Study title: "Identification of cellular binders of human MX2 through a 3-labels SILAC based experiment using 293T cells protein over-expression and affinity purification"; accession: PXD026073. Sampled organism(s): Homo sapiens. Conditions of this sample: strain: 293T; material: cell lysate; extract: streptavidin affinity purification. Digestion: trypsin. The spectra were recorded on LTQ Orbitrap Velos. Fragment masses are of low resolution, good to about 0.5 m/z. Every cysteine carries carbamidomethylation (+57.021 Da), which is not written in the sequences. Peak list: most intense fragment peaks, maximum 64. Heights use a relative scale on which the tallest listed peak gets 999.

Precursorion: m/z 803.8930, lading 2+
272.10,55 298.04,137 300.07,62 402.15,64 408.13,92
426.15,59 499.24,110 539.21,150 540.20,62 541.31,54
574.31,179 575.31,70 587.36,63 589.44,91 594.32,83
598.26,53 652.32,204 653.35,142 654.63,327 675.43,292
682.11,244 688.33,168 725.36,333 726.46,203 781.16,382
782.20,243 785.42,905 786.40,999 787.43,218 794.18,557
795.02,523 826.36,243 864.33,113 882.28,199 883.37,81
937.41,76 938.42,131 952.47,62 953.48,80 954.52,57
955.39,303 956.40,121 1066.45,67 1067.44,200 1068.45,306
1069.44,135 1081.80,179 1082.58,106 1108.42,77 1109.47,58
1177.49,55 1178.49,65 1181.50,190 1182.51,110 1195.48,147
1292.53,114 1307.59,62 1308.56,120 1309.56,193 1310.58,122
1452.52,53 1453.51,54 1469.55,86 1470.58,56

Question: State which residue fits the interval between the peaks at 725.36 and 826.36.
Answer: Here the gap is 101.00, a match for threonine (T) with its residue mass of 101.05.

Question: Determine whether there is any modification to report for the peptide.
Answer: Yes, list a heavy SILAC label on K13.

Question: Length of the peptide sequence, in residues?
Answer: 13 amino acid residues.

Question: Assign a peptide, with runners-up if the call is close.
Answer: HCQLLETPESWAK[+8.0142] - confident

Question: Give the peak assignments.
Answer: 298.04 b2; 408.13 b3-H2O; 426.15 b3; 499.24 y4; 539.21 b4; 540.20 b4 isotope; 598.26 b10 2+; 652.32 b5; 725.36 y6; 726.46 y6 isotope; 781.16 b6; 782.20 b6 isotope; 826.36 y7; 864.33 b7-H2O; 882.28 b7; 883.37 b7 isotope; 937.41 y8-H2O; 938.42 y8-NH3; 955.39 y8; 956.40 y8 isotope; 1068.45 y9; 1069.44 y9 isotope; 1108.42 b9; 1109.47 b9 isotope; 1177.49 b10-H2O; 1178.49 b10-NH3; 1181.50 y10; 1182.51 y10 isotope; 1195.48 b10; 1292.53 y11-NH3; 1309.56 y11; 1310.58 y11 isotope; 1452.52 b12; 1453.51 b12 isotope; 1469.55 y12; 1470.58 y12 isotope

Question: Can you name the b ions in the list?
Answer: b2, b3, b4, b5, b6, b7, b9, b10 and b12.

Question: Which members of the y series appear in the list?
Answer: y4, y6, y7, y8, y9, y10, y11 and y12.

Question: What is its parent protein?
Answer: Nuclear pore complex protein Nup98-Nup96 (NUP98, P52948), residues 1589 to 1601.

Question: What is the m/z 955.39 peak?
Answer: The annotation at m/z 955.39 is y8, which stands for the last 8 residues (ETPESWAK), charge 1+.